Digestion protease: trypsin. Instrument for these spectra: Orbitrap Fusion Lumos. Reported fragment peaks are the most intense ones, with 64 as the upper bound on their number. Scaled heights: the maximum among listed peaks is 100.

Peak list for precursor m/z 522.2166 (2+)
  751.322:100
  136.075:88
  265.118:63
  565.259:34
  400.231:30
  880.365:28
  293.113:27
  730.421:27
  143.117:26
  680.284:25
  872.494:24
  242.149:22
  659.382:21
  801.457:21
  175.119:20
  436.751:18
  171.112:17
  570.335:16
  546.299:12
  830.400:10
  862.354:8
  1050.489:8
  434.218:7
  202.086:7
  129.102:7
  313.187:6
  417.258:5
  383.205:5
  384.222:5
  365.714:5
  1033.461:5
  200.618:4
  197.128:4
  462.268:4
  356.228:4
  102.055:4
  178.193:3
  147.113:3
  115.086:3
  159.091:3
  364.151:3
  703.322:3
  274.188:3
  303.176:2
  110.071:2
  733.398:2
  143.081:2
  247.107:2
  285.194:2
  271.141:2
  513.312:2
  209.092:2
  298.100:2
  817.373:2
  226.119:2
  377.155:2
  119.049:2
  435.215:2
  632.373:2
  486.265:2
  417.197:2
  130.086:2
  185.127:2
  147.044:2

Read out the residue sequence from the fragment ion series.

The precursor ion (m/z 522.2166, charge 2+) has a neutral mass of 1042.419 Da.

Here is the y series, read from the C-terminus and starting from water plus a proton (19.018):
y1 175.119: +156.101 = R
y2 274.188: +99.069 = V
y3 434.218: +160.030 = C(+57.02)
y4 565.259: +131.041 = M
y5 680.284: +115.025 = D
y6 751.322: +71.038 = A
y7 880.365: +129.043 = E
How far from the last y ion to MH+? 163.06 = Y

b ladder, starting at 1.007 for a proton, read from the N-terminus:
b2 293.113: +292.106 = maybe E + Y; order not shown
b3 364.151: +71.038 = A

The matching sequence is YEADMC(cam)VR, which has a calculated mass of 1042.421 Da.

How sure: high, 99%
Assigned peaks: y1 (175.119), y2 (274.188), y3 (434.218), y4 (565.259), y5 (680.284), y6 (751.322), y7 (880.365), b2 (293.113), b3 (364.151), y7-H2O (862.354), a2 (265.118), imm E (102.055), imm Y (136.075)